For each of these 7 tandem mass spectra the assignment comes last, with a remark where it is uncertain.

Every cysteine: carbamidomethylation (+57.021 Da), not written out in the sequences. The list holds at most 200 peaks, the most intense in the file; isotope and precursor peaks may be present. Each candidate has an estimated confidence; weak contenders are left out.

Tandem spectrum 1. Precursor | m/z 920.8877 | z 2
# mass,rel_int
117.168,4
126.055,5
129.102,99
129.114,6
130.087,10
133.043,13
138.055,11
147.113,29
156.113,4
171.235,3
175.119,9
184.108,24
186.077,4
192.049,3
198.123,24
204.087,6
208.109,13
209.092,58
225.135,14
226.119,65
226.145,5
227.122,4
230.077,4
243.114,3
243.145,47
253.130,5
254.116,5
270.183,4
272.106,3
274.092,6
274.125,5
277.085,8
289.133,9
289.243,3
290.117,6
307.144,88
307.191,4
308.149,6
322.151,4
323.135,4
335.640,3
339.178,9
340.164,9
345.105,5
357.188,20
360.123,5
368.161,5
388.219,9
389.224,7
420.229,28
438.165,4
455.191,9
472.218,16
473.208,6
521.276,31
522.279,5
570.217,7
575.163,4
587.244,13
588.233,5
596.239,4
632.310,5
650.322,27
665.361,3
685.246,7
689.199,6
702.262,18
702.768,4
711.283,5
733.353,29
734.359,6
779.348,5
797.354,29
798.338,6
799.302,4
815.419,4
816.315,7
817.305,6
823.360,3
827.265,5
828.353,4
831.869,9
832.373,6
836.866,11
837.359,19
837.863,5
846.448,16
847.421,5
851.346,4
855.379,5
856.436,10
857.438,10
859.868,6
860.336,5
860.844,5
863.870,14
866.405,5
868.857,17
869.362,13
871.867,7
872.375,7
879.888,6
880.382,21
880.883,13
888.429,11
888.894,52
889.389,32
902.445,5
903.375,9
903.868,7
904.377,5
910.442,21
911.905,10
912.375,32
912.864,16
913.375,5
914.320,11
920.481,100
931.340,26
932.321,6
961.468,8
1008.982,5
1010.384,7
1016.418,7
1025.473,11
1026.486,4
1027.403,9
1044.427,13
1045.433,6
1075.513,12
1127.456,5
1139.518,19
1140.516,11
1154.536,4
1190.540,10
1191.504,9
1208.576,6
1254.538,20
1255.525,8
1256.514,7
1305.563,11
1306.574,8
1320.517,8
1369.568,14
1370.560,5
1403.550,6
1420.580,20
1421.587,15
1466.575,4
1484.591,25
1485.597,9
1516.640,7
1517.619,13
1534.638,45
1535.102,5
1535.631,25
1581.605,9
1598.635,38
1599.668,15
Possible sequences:
1. NKNDDDNDIM(+15.99)ETLCK | very strong
Molecular formula: C71H117N21O32S2
Calculated monoisotopic mass: 1839.7615 Da
Mass error: -0.4 ppm
Fragment assignments: y(1)-H2O at 129.102; y(2) at 307.144; b(2)-NH3 at 226.119; p-CH4SO^2+ at 888.894; b(2) at 243.145; b(13) at 1534.638; y(13) at 1598.635; p-CH4SO^2+ isotope at 889.389; p-NH3^2+ at 912.375; y(4) at 521.276; y(6)-CH4SO at 733.353; y(1) at 147.113; y(6) at 797.354; y(3) at 420.229; y(5) at 650.322; b(8) at 931.340; y(12) at 1484.591; b(13) isotope at 1535.631; y(7) at 910.442; b(3) at 357.188; y(10) at 1254.538; y(9) at 1139.518; b(6) at 702.262; b(4) at 472.218; b(2)-H2O at 225.135; y(11) at 1369.568; y(14)^2+ at 863.870; b(9) at 1044.427; b(5) at 587.244; immonium C(cam) at 133.043; b(13)-NH3 at 1517.619; y(9)-CH4SO at 1075.513; b(8)-NH3 at 914.320; y(8) at 1025.473; y(9) isotope at 1140.516; y(11)-CH4SO at 1305.563; y(10)-CH4SO at 1190.540; y(1)-NH3 at 130.087; b(3)-NH3 at 340.164; y(2)-H2O at 289.133; y(13)-NH3 at 1581.605; b(9)-NH3 at 1027.403; y(12) isotope at 1485.597; b(4)-NH3 at 455.191; y(14)-CH4SO^2+ at 831.869; b(3)-H2O at 339.178; y(8)-CH4SO at 961.468; int. M(+15.99)E at 277.085; y(11)-CH4SO isotope at 1306.574; b(11) at 1320.517; b(5)-NH3 at 570.217; b(7) at 816.315; b(6)-NH3 at 685.246; b(11)-CH4SO at 1256.514; b(13)-H2O at 1516.640; y(14)-CH4SO^2+ isotope at 832.373; b(9) isotope at 1045.433; y(2) isotope at 308.149; b(12)-H2O at 1403.550; y(6)-CH4SO isotope at 734.359; y(2)-NH3 at 290.117; b(12)^2+ at 711.283; y(5)-H2O at 632.310; y(11) isotope at 1370.560; b(10)-CH4SO at 1127.456; int. LC at 274.125; y(4) isotope at 522.279; int. NDD at 345.105; y(6)-H2O at 779.348; y(12)-H2O at 1466.575; int. ND at 230.077; b(10)^2+ at 596.239; b(2)-NH3 isotope at 227.122

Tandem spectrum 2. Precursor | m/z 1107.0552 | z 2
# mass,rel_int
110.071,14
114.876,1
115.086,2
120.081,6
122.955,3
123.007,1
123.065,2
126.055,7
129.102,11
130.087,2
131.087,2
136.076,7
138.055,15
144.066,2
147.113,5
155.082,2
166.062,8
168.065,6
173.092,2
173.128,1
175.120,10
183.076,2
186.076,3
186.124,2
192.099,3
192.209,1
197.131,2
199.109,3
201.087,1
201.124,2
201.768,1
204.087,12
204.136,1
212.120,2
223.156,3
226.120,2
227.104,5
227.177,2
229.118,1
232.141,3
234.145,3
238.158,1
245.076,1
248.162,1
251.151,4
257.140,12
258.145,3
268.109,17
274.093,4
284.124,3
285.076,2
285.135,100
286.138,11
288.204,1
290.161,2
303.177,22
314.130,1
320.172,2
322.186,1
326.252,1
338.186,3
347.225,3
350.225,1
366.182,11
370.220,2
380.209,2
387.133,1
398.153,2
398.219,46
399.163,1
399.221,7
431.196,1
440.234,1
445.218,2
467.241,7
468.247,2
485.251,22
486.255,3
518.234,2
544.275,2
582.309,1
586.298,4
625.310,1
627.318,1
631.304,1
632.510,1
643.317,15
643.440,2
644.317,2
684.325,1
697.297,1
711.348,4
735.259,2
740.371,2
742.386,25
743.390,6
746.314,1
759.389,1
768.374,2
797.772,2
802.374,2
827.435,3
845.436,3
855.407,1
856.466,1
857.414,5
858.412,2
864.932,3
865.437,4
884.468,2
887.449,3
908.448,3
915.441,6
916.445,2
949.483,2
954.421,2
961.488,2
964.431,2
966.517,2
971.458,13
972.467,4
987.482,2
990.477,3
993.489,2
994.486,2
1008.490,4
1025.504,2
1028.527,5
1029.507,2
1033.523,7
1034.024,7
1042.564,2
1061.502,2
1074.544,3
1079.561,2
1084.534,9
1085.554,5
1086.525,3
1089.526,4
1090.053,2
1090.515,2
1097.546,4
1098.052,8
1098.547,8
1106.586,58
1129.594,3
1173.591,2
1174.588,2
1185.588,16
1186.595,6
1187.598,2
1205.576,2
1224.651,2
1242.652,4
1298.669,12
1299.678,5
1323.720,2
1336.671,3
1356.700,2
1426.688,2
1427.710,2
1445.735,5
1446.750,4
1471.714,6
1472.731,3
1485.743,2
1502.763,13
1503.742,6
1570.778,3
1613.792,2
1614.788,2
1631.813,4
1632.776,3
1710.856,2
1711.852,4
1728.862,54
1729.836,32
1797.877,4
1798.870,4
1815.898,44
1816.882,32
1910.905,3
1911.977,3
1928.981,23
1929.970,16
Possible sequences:
1. FHISPEGFLTINDVGPADAGR | very strong
Molecular formula: C99H149N27O31
Calculated monoisotopic mass: 2212.0913 Da
Mass error: +2.1 ppm
Fragment assignments: b(2) at 285.135; y(17) at 1728.862; b(3) at 398.219; y(18) at 1815.898; y(8) at 742.386; y(19) at 1928.981; y(3) at 303.177; b(4) at 485.251; y(12) at 1185.588; y(19) isotope at 1929.970; y(7) at 643.317; immonium H at 110.071; y(15) at 1502.763; y(10) at 971.458; y(13) at 1298.669; a(2) at 257.140; b(2) isotope at 286.138; y(1) at 175.120; y(11) at 1084.534; p-H2O^2+ at 1098.052; p-H2O^2+ isotope at 1098.547; y(20)^2+ at 1033.523; b(4)-H2O at 467.241; b(3) isotope at 399.221; y(20)^2+ isotope at 1034.024; immonium F at 120.081; y(12) isotope at 1186.595; b(8) at 915.441; y(8) isotope at 743.390; b(13) at 1471.714; y(14) at 1445.735; b(9) at 1028.527; y(9) at 857.414; y(13) isotope at 1299.678; int. PE at 227.104; y(16) at 1631.813; int. HI at 251.151; y(17)^2+ isotope at 865.437; y(18)-H2O isotope at 1798.870; y(6) at 586.298; y(17)-NH3 at 1711.852; y(10) isotope at 972.467; b(11) at 1242.652; b(6) at 711.348; y(14) isotope at 1446.750; y(18)-H2O at 1797.877; int. PEG at 284.124; int. HI-CO at 223.156; int. HIS at 338.186; b(4) isotope at 486.255; y(18)^2+ at 908.448; y(2) at 232.141; int. PE-CO at 199.109; b(14) at 1570.778; y(17)^2+ at 864.932; a(2) isotope at 258.145; b(7) at 768.374; b(12) at 1356.700; y(16)-H2O at 1613.792; y(17)-H2O at 1710.856; y(7) isotope at 644.317; b(11)-H2O at 1224.651; b(3)-H2O at 380.209; int. IS at 201.124; y(16)-H2O isotope at 1614.788; y(10)-NH3 at 954.421; int. GPA at 226.120; int. PEGFL at 544.275; y(12) 2nd isotope at 1187.598; y(15)-NH3 at 1485.743; a(7) at 740.371; b(8) isotope at 916.445; int. HIS-H2O at 320.172; y(9) isotope at 858.412; a(3) at 370.220; int. GP at 155.082; b(4)-H2O isotope at 468.247; int. PEGF at 431.196; y(7)-H2O at 625.310; b(5) at 582.309; int. IS-CO at 173.128

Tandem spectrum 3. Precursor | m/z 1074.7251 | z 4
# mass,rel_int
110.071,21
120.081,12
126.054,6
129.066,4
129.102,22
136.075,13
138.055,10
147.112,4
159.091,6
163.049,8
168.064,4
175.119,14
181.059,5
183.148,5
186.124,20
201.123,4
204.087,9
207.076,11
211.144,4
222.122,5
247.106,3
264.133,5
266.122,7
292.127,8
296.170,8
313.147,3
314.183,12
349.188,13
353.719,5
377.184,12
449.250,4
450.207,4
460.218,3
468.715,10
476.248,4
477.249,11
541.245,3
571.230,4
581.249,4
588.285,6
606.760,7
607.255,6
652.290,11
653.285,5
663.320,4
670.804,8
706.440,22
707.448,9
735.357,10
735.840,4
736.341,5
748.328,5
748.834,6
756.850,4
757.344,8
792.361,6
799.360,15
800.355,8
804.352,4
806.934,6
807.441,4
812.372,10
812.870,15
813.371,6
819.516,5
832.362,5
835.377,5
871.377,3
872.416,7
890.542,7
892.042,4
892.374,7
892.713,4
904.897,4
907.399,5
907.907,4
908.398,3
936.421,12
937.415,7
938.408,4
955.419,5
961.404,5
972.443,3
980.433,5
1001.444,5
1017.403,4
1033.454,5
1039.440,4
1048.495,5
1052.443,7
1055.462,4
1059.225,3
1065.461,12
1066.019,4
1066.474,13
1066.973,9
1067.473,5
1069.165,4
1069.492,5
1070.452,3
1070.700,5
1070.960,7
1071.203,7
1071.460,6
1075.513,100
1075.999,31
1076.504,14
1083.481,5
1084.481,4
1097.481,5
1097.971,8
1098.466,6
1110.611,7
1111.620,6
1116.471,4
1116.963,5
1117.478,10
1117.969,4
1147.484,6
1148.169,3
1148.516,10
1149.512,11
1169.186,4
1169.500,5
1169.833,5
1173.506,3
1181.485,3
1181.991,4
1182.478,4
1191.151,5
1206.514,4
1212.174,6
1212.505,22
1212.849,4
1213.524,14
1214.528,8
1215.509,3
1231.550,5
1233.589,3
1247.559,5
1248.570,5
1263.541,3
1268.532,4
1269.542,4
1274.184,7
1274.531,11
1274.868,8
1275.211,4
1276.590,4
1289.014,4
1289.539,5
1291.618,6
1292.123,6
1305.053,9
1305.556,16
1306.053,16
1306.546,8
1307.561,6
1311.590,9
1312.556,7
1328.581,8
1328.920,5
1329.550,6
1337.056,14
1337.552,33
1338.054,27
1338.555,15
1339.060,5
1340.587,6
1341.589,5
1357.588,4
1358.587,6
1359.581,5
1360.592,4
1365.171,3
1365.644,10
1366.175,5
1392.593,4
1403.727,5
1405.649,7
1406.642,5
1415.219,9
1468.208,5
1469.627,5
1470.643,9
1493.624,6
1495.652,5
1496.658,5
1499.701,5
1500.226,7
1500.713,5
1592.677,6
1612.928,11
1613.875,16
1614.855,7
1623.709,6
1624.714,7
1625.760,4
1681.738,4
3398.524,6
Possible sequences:
1. GKQYWEYQFQHQPSQEECEGSSLSAVFEHFAM(+15.99)MQR | weak
2. GKQYWEYQFQHQPSQEECEGSSLSAVFEHFAMM(+15.99)QR | weak
Fragment assignments, taking the likeliest candidate: y(23)^2+ isotope at 1337.552; y(23)^2+ 2nd isotope at 1338.054; y(9) at 1212.505; immonium H at 110.071; b(2) at 186.124; b(21)-H2O^2+ 2nd isotope at 1306.053; b(21)-H2O^2+ isotope at 1305.556; b(12)^2+ isotope at 812.870; y(23)^2+ 3rd isotope at 1338.555; y(6) at 799.360; y(1) at 175.119; y(23)^2+ at 1337.056; b(9)-NH3 at 1213.524; b(8)-NH3 at 1066.474; immonium Y at 136.075; immonium F at 120.081; b(3) at 314.183; y(7) at 936.421; y(8) at 1065.461; y(5) at 652.290; b(4) at 477.249; b(12)^2+ at 812.372; y(7)^2+ at 468.715; y(6)-CH4SO at 735.357; b(21)-H2O^2+ at 1305.053; y(10) at 1311.590; y(23)-NH3^2+ at 1328.581; b(9)-NH3 isotope at 1214.528; b(21)-H2O^2+ 3rd isotope at 1306.546; b(3)-H2O at 296.170; b(10)-H2O^2+ at 670.804; p-NH3^4+ 2nd isotope at 1070.960; y(7)-CH4SO at 872.416; p-NH3^4+ 3rd isotope at 1071.203; b(12) isotope at 1624.714; y(9)^2+ at 606.760; b(10)-H2O at 1340.587; b(12)^2+ 2nd isotope at 813.371; b(10) at 1358.587; immonium W at 159.091; b(11)^2+ isotope at 748.834; b(12) at 1623.709; b(6) at 792.361; b(8)-NH3 isotope at 1067.473; b(11)^2+ at 748.328; b(11) isotope at 1496.658; b(10)-H2O isotope at 1341.589; b(8) at 1083.481; y(25)^2+ at 1469.627; b(17)^2+ at 1097.481; p-NH3^4+ isotope at 1070.700; b(7) at 955.419; b(11) at 1495.652; y(14)^2+ at 835.377; y(19)^2+ isotope at 1116.963; b(10) isotope at 1359.581; y(4) at 581.249; y(19)^2+ at 1116.471; int. PSQEE at 571.230; int. HQPS at 450.207; y(19)-CH4SO^2+ at 1084.481; a(4) at 449.250; b(5) at 663.320; b(10) 2nd isotope at 1360.592; y(24)-NH3^2+ at 1392.593; b(30)^3+ at 1215.509; p-NH3^4+ at 1070.452; int. QPS at 313.147; b(4)-NH3 at 460.218

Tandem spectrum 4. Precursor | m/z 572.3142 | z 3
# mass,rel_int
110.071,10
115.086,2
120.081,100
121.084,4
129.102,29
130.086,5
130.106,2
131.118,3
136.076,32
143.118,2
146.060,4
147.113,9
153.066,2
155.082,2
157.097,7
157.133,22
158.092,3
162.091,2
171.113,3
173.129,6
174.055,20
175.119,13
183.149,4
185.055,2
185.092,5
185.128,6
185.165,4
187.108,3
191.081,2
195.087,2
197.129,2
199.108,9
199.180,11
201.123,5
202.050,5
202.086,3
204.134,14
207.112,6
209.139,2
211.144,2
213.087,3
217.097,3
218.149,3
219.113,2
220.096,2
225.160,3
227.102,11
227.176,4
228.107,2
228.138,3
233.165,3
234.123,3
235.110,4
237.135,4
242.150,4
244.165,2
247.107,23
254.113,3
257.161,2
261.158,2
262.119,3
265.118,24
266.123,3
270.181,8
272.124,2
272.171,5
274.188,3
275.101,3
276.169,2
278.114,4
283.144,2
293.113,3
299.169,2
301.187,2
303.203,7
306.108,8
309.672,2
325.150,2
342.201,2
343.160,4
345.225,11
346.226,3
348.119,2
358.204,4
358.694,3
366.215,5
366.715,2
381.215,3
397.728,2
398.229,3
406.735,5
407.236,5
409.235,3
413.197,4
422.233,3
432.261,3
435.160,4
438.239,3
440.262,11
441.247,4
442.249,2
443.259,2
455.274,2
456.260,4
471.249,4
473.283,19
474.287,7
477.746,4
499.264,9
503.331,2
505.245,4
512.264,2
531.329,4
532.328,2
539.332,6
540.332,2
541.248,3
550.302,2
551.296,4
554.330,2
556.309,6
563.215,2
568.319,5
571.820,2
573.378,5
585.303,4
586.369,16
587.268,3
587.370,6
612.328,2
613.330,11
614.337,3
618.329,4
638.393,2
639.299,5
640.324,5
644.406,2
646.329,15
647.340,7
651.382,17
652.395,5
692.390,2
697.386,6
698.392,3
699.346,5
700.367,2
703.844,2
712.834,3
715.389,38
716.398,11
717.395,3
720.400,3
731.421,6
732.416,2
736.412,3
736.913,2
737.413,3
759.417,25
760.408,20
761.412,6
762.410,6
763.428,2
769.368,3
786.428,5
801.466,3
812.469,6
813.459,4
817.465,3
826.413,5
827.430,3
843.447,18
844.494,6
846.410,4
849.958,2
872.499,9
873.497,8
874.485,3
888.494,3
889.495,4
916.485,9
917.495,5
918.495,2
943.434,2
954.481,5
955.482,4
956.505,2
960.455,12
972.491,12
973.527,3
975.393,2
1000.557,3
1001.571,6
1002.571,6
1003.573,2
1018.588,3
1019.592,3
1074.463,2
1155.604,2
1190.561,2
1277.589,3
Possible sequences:
1. AGRVDFILQPLGM(+15.99)GPK | very strong
Molecular formula: C77H127N21O21S
Calculated monoisotopic mass: 1713.9236 Da
Mass error: -1.7 ppm
Fragment assignments: immonium F at 120.081; y(7) at 715.389; y(1)-H2O at 129.102; b(7) at 759.417; y(8) at 843.447; y(7)-CH4SO at 651.382; b(6) at 646.329; y(7) isotope at 716.398; b(5) at 499.264; b(8) at 872.499; y(1) at 147.113; b(8) isotope at 873.497; a(7) at 731.421; y(8)-NH3 at 826.413; y(1)-NH3 at 130.086; y(5) at 505.245; y(5)-CH4SO at 441.247; immonium F isotope at 121.084; y(6) at 618.329; y(7) 2nd isotope at 717.395; b(9) at 1000.557; y(6)^2+ at 309.672; y(6)-CH4SO at 554.330; y(3) at 301.187; y(5)-CH4SO isotope at 442.249; y(1)-H2O isotope at 130.106; y(2) at 244.165

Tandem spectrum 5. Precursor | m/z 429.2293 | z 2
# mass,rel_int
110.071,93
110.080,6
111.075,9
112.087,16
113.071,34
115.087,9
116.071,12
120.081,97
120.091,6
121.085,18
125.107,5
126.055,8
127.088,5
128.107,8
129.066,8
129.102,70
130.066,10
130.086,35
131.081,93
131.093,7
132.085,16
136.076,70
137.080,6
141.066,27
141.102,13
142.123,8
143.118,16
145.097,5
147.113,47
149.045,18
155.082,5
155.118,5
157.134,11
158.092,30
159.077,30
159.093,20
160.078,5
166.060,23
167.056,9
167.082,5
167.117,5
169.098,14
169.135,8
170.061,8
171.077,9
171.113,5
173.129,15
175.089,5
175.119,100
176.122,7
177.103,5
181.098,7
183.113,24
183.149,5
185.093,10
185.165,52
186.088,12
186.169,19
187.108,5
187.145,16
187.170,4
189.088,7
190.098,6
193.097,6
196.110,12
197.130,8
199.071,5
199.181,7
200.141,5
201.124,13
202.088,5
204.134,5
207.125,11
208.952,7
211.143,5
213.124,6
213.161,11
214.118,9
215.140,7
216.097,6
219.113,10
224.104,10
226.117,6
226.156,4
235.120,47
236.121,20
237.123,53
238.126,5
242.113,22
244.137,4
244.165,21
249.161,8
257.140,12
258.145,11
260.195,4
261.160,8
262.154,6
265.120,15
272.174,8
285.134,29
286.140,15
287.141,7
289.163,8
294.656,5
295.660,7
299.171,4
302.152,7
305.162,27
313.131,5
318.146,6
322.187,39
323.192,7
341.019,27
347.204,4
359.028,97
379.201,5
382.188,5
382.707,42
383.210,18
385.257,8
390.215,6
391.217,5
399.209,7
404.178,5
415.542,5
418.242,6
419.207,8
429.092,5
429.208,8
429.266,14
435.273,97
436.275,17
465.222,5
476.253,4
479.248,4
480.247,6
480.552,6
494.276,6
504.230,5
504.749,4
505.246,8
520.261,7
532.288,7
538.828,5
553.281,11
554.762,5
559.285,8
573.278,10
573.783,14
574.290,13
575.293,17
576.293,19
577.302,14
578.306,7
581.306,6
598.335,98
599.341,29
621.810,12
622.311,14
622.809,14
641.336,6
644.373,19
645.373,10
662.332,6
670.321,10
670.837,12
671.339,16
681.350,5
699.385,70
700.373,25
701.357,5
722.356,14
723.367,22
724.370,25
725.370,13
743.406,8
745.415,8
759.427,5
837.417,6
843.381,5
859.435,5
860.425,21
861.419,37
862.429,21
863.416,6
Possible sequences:
1. GTTYIFR | very strong
Molecular formula: C40H60N10O11
Calculated monoisotopic mass: 856.4443 Da
Mass error: -0.3 ppm
Fragment assignments: y(1) at 175.119; y(4) at 598.335; y(3) at 435.273; immonium F at 120.081; a(2) at 131.081; immonium Y at 136.076; y(5) at 699.385; y(2) at 322.187; y(1)-NH3 at 158.092; b(2) at 159.077; y(4) isotope at 599.341; y(2)-NH3 at 305.162; b(2)-H2O at 141.066; b(3)-H2O at 242.113; immonium F isotope at 121.085; y(3) isotope at 436.275; a(2) isotope at 132.085; immonium R-NH3 at 112.087; y(2) isotope at 323.192; y(1) isotope at 176.122; y(3)-NH3 at 418.242; immonium Y isotope at 137.080; y(4)-NH3 at 581.306; int. TTYI at 479.248

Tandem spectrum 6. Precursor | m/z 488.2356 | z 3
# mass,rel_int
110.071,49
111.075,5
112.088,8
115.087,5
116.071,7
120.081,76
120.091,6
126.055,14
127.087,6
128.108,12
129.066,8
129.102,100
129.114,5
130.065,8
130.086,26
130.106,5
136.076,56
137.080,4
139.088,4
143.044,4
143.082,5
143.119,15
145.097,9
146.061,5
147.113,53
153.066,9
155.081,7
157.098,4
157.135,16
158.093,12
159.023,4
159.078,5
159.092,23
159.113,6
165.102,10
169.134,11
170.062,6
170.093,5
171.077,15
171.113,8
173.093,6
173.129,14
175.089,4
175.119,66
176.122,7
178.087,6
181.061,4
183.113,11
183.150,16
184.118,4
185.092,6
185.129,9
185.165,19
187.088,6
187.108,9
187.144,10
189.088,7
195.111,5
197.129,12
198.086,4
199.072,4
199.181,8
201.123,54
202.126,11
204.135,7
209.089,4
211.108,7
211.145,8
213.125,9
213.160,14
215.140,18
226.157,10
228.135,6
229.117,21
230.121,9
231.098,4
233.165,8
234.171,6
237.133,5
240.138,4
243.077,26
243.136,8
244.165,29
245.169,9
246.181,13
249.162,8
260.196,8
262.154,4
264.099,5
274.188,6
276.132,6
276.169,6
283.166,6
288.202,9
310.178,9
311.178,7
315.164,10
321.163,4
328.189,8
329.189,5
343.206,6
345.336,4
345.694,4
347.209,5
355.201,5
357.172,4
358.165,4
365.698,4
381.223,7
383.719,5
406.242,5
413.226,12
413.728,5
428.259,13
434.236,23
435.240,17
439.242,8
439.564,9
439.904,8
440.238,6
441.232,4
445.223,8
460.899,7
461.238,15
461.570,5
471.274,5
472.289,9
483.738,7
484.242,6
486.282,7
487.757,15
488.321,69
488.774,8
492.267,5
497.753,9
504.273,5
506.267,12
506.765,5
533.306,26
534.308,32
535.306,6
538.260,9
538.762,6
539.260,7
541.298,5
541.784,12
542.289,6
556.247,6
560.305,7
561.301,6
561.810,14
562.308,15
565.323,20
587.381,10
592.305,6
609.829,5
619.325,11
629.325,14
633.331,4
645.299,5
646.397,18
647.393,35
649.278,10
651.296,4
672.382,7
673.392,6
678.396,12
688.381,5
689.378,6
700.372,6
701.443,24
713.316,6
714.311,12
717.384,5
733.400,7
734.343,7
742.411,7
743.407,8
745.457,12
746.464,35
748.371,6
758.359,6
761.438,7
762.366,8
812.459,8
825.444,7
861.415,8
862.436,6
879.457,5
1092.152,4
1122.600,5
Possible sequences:
1. QSTAWM(+15.99)LHM(+15.99)AVR | strong
Molecular formula: C62H99N19O18S2
Calculated monoisotopic mass: 1461.6857 Da
Mass error: -0.5 ppm
Fragment assignments: y(1) at 175.119; immonium H at 110.071; immonium W at 159.092; y(5)-CH4SO at 565.323; y(5) at 629.325; y(4)-CH4SO at 428.259; y(7)-CH4SO^2+ at 413.226; y(8)-CH4SO^2+ at 506.267; y(1)-NH3 at 158.093; y(5)^2+ at 315.164; y(8)^2+ at 538.260; y(7)^2+ at 445.223; immonium R-NH3 at 112.088; y(6) at 742.411; y(8)^2+ 2nd isotope at 539.260; y(1) isotope at 176.122; y(7)-CH4SO at 825.444; y(5)-CH4SO^2+ at 283.166; y(2) at 274.188; y(8)^2+ isotope at 538.762; b(5)-H2O at 556.247; y(7)-CH4SO^2+ isotope at 413.728; immonium R at 129.114; y(8)-CH4SO^2+ isotope at 506.765; y(4) at 492.267; immonium H isotope at 111.075; b(2)-H2O at 198.086; b(2)-NH3 at 199.072

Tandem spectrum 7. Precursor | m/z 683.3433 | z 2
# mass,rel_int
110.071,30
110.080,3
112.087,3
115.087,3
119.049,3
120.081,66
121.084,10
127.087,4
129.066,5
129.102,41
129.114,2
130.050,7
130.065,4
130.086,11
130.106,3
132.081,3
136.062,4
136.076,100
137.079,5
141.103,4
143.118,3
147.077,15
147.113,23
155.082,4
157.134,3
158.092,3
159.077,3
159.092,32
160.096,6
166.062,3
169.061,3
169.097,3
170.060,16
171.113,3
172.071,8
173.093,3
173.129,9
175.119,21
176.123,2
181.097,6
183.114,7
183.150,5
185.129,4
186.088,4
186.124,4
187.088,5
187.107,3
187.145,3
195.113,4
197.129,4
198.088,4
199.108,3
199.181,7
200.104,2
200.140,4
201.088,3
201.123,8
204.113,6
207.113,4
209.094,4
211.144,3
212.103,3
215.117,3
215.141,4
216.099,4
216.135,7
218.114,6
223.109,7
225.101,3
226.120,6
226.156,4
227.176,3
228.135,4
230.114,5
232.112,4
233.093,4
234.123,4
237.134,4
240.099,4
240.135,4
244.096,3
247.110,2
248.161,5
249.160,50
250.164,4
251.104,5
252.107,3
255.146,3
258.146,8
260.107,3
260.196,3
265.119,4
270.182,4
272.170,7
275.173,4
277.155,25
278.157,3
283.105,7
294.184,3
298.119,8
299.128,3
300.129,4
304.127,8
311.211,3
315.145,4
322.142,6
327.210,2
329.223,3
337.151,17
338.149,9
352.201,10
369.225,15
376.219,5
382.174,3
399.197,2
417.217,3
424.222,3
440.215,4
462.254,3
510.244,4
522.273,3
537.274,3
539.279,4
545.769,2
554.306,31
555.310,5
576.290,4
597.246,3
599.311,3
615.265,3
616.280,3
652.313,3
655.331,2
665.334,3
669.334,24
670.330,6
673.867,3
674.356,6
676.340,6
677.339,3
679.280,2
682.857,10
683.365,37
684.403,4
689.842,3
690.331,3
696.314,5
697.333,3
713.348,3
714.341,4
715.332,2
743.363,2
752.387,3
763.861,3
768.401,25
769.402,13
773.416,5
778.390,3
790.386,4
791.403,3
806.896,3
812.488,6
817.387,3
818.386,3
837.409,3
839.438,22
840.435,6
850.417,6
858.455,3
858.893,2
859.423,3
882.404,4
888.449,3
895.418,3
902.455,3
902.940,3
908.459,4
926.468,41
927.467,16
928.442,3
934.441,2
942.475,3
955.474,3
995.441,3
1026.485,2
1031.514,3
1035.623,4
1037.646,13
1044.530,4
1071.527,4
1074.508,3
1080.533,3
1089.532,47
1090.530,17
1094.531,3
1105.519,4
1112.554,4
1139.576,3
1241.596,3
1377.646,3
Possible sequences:
1. YLYSAVDGQPPR | very strong
Molecular formula: C62H92N16O19
Calculated monoisotopic mass: 1364.6725 Da
Mass error: -0.3 ppm
Fragment assignments: immonium Y at 136.076; a(2) at 249.160; y(10) at 1089.532; y(9) at 926.468; y(5) at 554.306; b(2) at 277.155; y(7) at 768.401; y(6) at 669.334; y(8) at 839.438; y(1) at 175.119; y(10) isotope at 1090.530; y(9) isotope at 927.467; y(3) at 369.225; y(7) isotope at 769.402; y(3)-NH3 at 352.201; int. YSA-H2O at 304.127; int. SAV at 258.146; y(2) at 272.170; int. YS-CO at 223.109; int. YSA at 322.142; y(8) isotope at 840.435; int. QP at 226.120; y(5) isotope at 555.310; immonium Y isotope at 137.079; int. YS at 251.104; int. GQ at 186.088; int. PP at 195.113; int. YS-H2O at 233.093; b(3) at 440.215; y(9)-H2O at 908.459; a(2) isotope at 250.164; int. SAV-H2O at 240.135; y(10)-H2O at 1071.527; y(2)-NH3 at 255.146; y(1)-NH3 at 158.092; int. AV at 171.113; immonium R-NH3 at 112.087; b(2) isotope at 278.157; int. SA at 159.077; y(5)-NH3 at 537.274; int. AV-CO at 143.118; y(1) isotope at 176.123; immonium R at 129.114

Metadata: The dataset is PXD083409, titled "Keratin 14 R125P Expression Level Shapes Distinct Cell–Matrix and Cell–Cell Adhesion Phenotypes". The sample is from Homo sapiens. Conditions of this sample: material: integrin adhesion complexes from keratinocytes; time: 72 h culture; extract: DTBP-crosslinked integrin adhesion complex isolation, in-gel trypsin digestion. The protein sample was treated with trypsin for digestion. The experiment used Q Exactive HF as its mass spectrometer.